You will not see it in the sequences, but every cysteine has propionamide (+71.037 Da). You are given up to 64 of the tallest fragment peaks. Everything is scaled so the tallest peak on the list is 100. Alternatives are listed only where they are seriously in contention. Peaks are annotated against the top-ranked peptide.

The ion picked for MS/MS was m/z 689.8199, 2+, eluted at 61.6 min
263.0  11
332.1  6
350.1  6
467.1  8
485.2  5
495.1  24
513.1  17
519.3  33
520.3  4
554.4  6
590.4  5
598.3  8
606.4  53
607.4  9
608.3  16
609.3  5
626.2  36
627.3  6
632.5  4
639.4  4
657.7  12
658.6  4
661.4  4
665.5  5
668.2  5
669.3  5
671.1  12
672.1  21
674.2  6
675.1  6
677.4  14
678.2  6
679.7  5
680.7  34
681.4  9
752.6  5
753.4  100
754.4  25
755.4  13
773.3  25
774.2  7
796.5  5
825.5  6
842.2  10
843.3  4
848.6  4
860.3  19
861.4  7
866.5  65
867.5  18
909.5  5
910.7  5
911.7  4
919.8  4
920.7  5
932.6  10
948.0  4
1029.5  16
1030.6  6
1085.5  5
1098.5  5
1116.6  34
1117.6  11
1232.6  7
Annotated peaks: y4 519.3, y5 606.4, y6 753.4, y7 866.5, y8 1029.5, y9 1116.6, b2 263.0, b3 350.1, b4 513.1, b5 626.2, b6 773.3, b7 860.3, b9 1085.5, b10 1232.6, y9-H2O 1098.5, b3-H2O 332.1, b4-H2O 495.1, b5-H2O 608.3, b7-H2O 842.2, a4 485.2, a5 598.3, precursor-H2O++ 680.7, y4 isotope 520.3, y5 isotope 607.4, b5-H2O isotope 609.3, b5 isotope 627.3, y6 isotope 754.4, b6 isotope 774.2, b7-H2O isotope 843.3, b7 isotope 861.4, y7 isotope 867.5, y8 isotope 1030.6, y9 isotope 1117.6
Leading candidate: DM[Oxidation]SYIFSPQFK
Posterior probability: 99%
Alternative assignments: none found
Formula: C64H91N13O19S
Error: -1.6 ppm
Share of listed intensity explained: 75%
Bonds covered: 8 of 10
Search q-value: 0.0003
From protein: Adenylosuccinate lyase (purB, Q18BJ9)
Residues: 21-31
Organism: Clostridioides difficile
Observed mass: 1377.625 Da

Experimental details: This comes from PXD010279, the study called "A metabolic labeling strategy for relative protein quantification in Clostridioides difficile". The biological material was derived from Clostridioides difficile 630. The sample: strain: 630Δerm; material: cells; extract: cytosolic protein fraction; medium: brain heart infusion (BHI) complex medium; time: late exponential phase; internal standard: 15N-labelled cells grown on 15N-CDCM. Cleaved with trypsin. MS instrument: LTQ Orbitrap Velos | fragmentation: CID. Fragment masses are of low resolution, good to about 0.5 m/z.